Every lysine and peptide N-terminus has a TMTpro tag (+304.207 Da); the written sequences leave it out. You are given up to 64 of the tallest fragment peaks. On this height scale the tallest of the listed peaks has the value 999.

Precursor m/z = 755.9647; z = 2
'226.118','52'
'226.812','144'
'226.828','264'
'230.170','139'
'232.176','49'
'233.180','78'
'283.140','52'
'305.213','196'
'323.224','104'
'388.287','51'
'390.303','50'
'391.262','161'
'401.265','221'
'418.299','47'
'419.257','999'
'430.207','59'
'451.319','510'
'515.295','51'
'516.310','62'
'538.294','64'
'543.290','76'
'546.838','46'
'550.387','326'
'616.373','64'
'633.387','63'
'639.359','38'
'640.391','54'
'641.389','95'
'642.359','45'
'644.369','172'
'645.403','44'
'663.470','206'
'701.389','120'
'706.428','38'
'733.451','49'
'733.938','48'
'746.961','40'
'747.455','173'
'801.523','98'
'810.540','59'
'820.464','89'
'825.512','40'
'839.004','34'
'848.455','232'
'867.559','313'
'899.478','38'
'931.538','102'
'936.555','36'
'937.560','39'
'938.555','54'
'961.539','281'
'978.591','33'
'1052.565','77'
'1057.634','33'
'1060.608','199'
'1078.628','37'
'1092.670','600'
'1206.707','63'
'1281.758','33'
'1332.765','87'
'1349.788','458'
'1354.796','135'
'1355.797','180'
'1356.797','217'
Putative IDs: {"NPQGFLVK": "99%"}
Elemental formula: C58[13C]14H117N13[15N]4O17; Calculated mass: 1509.9164 Da; Precursor error: -1.1 ppm; Share of listed intensity explained: 60%; Cleavages seen: 7 of 7; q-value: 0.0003; Source protein: DUF2066 domain-containing protein (Bd2077, Q6MLD5); Position in protein: 159-166; Order not shown by the fragments: none
Assignments: 451.319 y1 | 550.387 y2 | 663.470 y3 | 810.540 y4 | 867.559 y5 | 1092.670 y7 | 546.838 y7^2 | 419.257 b1 | 516.310 b2 | 644.369 b3 | 701.389 b4 | 848.455 b5 | 961.539 b6 | 1060.608 b7 | 978.591 y6-NH3 | 391.262 a1 | 616.373 a3 | 820.464 a5 | 746.961 precursor-H2O^2 | 747.455 precursor-NH3^2 | 226.118 internal-PQ | 283.140 internal-PQG | 430.207 internal-PQGF | 543.290 internal-PQGFL | 642.359 internal-PQGFLV | 305.213 cleaved tag

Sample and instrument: Sampled organism(s): Bdellovibrio bacteriovorus HD100. The study measures the proteome of the predatory bacterium Bdellovibrio bacteriovorus HD100 across its whole predatory life cycle on Escherichia coli K-12 MG1655 prey, sampling from 15 min to 7 h after mixing, plus attack-phase predator and prey-only controls. Each biological replicate (five in total) was TMTpro 18-plex labelled with a pooled reference, then fractionated at high pH before LC-MS/MS. The sample: strain: HD100 and K-12 MG1655; material: cell pellet; genotype: wild type; medium: Ca/HEPES buffer. The protease used was trypsin. Instrument used: Orbitrap Fusion Lumos.